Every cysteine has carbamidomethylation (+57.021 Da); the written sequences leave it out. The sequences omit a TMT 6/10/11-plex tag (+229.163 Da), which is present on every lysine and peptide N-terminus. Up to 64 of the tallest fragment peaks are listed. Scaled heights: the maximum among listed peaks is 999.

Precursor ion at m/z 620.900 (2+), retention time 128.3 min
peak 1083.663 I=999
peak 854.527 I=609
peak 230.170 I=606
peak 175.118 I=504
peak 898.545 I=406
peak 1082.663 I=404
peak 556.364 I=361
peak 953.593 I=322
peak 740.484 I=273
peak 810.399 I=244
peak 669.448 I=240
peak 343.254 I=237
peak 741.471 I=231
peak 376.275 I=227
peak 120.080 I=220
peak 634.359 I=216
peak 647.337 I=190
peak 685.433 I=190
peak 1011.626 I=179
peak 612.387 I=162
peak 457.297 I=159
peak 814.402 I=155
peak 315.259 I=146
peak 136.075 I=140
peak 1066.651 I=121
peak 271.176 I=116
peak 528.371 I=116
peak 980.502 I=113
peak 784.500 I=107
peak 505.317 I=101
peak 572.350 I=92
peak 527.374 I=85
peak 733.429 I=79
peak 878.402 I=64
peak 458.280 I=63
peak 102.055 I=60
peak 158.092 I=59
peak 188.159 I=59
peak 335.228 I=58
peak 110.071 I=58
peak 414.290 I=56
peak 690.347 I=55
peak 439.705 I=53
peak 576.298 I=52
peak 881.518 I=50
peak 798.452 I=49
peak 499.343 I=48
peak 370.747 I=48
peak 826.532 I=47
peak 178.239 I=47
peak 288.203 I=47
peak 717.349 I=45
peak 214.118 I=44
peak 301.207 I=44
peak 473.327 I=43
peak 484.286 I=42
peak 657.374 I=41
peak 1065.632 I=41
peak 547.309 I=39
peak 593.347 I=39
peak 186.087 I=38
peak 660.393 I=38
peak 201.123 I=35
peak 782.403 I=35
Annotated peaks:
- y1-NH3, 158.09
- y1, 175.12
- int AN, 186.09
- int NV, 214.12
- cleaved tag, 230.17
- y2-NH3, 271.18
- y2, 288.20
- a1, 315.26
- b1, 343.25
- b2, 457.30
- y4-NH3, 484.29
- a3, 528.37
- b3, 556.36
- y5, 572.35
- precursor-NH3++, 612.39
- b4, 669.45
- y6, 685.43
- b5, 740.48
- y7, 784.50
- a6, 826.53
- b6, 854.53
- y8-NH3, 881.52
- y8, 898.55
- b7, 953.59
Hits: {"LNVLANVIR": "99%"}
Molecular formula: C53[13C]4H102N15[15N]O14; Theoretical neutral mass: 1239.7866 Da; Explained intensity: 51%; Residues whose order the peaks leave open: none

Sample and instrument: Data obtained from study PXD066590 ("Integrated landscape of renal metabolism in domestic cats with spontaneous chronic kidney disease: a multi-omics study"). Organism(s): Felis catus. Sample conditions: material: kidney cortex. Protein digestion was performed with trypsin. The spectra were recorded on Orbitrap Fusion Lumos.